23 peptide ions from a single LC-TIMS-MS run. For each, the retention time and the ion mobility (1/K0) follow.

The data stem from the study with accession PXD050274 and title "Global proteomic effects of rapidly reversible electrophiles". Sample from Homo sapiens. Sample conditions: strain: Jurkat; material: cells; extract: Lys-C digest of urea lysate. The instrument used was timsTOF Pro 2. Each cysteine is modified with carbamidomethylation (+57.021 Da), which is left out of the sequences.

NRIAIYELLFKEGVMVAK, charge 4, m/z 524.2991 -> 1/K0 0.767, RT 42.7 min
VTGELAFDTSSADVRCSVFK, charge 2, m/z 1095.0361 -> 1/K0 1.267, RT 34.8 min
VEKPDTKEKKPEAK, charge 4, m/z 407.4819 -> 1/K0 0.719, RT 10.7 min
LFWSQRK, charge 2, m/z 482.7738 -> 1/K0 0.824, RT 25.0 min
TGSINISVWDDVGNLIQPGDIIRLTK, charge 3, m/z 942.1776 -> 1/K0 1.007, RT 51.3 min
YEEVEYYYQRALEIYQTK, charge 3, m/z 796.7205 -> 1/K0 0.978, RT 41.7 min
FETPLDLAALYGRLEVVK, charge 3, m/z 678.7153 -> 1/K0 0.975, RT 48.3 min
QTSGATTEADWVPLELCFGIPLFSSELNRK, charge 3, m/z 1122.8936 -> 1/K0 1.054, RT 53.2 min
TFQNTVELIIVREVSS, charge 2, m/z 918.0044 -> 1/K0 1.084, RT 48.7 min
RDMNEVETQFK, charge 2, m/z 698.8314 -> 1/K0 0.943, RT 22.9 min
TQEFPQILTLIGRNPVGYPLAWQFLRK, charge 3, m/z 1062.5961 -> 1/K0 1.150, RT 51.2 min
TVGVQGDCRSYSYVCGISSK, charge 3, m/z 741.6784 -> 1/K0 0.906, RT 27.2 min
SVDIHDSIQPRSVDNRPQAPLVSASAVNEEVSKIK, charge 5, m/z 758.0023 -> 1/K0 1.012, RT 32.3 min
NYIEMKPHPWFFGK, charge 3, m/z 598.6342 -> 1/K0 0.886, RT 35.4 min
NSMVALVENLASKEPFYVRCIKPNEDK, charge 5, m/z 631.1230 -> 1/K0 0.837, RT 43.2 min
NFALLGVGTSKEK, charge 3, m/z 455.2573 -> 1/K0 0.782, RT 31.0 min
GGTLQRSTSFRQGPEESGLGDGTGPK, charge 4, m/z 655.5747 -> 1/K0 0.905, RT 22.9 min
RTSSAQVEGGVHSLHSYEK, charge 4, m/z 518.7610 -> 1/K0 0.795, RT 18.9 min
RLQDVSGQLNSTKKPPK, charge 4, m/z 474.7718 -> 1/K0 0.773, RT 18.5 min
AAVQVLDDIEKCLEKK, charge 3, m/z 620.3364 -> 1/K0 0.857, RT 39.3 min
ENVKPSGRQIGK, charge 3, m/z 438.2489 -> 1/K0 0.740, RT 12.9 min
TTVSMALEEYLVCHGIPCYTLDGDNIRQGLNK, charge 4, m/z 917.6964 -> 1/K0 1.061, RT 44.9 min
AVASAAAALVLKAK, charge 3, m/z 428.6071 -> 1/K0 0.778, RT 31.2 min